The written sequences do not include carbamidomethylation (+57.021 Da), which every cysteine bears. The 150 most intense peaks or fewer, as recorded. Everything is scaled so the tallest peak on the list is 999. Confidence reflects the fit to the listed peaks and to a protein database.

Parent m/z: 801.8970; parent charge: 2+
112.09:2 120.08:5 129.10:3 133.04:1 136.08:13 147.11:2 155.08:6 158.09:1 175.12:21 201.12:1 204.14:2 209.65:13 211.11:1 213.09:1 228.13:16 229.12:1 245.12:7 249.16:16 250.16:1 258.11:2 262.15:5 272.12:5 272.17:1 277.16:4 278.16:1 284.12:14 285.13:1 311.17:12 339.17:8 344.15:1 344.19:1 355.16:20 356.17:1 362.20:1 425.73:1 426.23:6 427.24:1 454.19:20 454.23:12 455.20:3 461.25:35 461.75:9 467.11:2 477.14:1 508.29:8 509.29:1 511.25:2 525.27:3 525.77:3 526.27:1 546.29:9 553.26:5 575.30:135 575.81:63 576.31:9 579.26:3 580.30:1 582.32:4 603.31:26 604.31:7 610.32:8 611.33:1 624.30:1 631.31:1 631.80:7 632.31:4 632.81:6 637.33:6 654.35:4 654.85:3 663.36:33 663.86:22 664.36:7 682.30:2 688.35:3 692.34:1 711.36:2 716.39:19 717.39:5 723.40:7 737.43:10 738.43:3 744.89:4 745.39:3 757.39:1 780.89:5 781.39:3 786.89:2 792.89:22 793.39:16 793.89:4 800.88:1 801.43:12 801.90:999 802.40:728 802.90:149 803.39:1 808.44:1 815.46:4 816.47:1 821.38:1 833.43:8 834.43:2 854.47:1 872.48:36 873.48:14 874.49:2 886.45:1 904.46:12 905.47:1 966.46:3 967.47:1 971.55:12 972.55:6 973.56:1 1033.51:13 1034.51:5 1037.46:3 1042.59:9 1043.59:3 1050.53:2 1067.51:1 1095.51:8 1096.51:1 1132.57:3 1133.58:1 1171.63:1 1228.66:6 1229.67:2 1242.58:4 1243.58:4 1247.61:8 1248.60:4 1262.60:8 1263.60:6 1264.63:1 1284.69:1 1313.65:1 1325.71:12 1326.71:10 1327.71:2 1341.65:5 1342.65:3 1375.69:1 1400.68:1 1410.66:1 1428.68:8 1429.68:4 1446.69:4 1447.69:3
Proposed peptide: (-17.03)-QAGVDVEAGREFVSR [secure, 99%]
Modifications: cyclisation to pyroglutamate on the N-terminus
Formula: C68H107N21O24
Error: -0.2 ppm
Intensity explained: 83%
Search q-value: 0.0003
Neutral mass: 1601.779 Da
Residues the ladder does not order: Q1-V4, G9-R10
Fragment matches:
* 112.09 = imm(R-NH3)
* 120.08 = imm(F)
* 155.08 = a2+
* 158.09 = y1-NH3+
* 175.12 = y1+
* 201.12 = VE-CO internal
* 211.11 = VE-H2O internal
* 228.13 = AGV internal
* 229.12 = VE internal
* 245.12 = y2-NH3+
* 258.11 = EAG internal
* 262.15 = y2+
* 272.12 = GVD internal
* 311.17 = a4+
* 339.17 = b4+
* 344.15 = DVE internal
* 344.19 = y3-NH3+
* 425.73 = y7++
* 454.19 = b5+
* 455.20 = b5+ 13C
* 461.25 = y8++
* 461.75 = y8++ 13C
* 508.29 = y4+
* 509.29 = y4+ 13C
* 525.27 = a6+
* 525.77 = y9++
* 526.27 = y9++ 13C
* 553.26 = b6+
* 575.30 = y10++
* 575.81 = y10++ 13C
* 576.31 = y10++ 13C2
* 624.30 = y11-NH3++
* 632.81 = y11++
* 637.33 = y5+
* 682.30 = b7+
* 792.89 = precursor-H2O++
* 793.39 = precursor-H2O++ 13C
* 793.89 = precursor-H2O++ 13C2
* 801.90 = precursor++
* 802.40 = precursor++ 13C
* 802.90 = precursor++ 13C2
* 833.43 = y7-NH3+
* 834.43 = y7-NH3+ 13C
* 904.46 = y8-NH3+
* 905.47 = y8-NH3+ 13C
* 966.46 = b10+
* 967.47 = b10+ 13C
* 1033.51 = y9-NH3+
* 1034.51 = y9-NH3+ 13C
* 1050.53 = y9+
* 1067.51 = a11+
* 1095.51 = b11+
* 1096.51 = b11+ 13C
* 1132.57 = y10-NH3+
* 1133.58 = y10-NH3+ 13C
* 1242.58 = b12+
* 1243.58 = b12+ 13C
* 1247.61 = y11-NH3+
* 1248.60 = y11-NH3+ 13C
* 1264.63 = y11+
* 1313.65 = a13+
* 1341.65 = b13+
* 1342.65 = b13+ 13C
* 1400.68 = a14+
* 1410.66 = b14-H2O+
* 1428.68 = b14+
* 1429.68 = b14+ 13C

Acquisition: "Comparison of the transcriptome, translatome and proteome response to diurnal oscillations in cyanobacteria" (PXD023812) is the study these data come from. The analysed material came from Synechocystis sp. PCC 6803 substr. GT-I. Sample conditions: strain: PCC 6803 substrain GT-I; material: cells; medium: BG-11; setting: turbidostat photobioreactor, artificial day-night light regime, 7% CO2. Proteins were cut into peptides with trypsin. MS2 spectra: HCD, acquired on Q Exactive HF.